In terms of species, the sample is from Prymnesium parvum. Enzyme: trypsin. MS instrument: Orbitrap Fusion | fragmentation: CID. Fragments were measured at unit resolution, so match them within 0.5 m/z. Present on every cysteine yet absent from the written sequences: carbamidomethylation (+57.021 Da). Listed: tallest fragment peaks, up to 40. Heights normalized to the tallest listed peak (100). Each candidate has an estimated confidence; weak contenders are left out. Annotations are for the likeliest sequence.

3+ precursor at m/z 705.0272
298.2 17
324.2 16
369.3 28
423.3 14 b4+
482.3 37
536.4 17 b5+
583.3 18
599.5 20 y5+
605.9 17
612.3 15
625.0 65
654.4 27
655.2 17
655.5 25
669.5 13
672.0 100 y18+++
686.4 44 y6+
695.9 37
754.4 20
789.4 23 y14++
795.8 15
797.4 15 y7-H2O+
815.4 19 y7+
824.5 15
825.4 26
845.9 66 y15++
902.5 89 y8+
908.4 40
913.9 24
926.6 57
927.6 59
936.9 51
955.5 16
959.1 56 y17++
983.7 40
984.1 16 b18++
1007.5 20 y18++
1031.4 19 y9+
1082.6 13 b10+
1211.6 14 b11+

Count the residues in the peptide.
Residue count: 19.

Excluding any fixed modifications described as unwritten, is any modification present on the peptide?
None to report.

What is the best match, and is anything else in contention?
1. VPLLINGEFVESESSEHVK, 0.99

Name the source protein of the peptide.
methylmalonate-semialdehyde dehydrogenase (CoA acylating) (AB1Y20_006034, A0AB34J4L3), residues 39 to 57.

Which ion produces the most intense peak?
m/z 672.0 represents y18+++, namely the last 18 residues (PLLINGEFVESESSEHVK), charge 3+.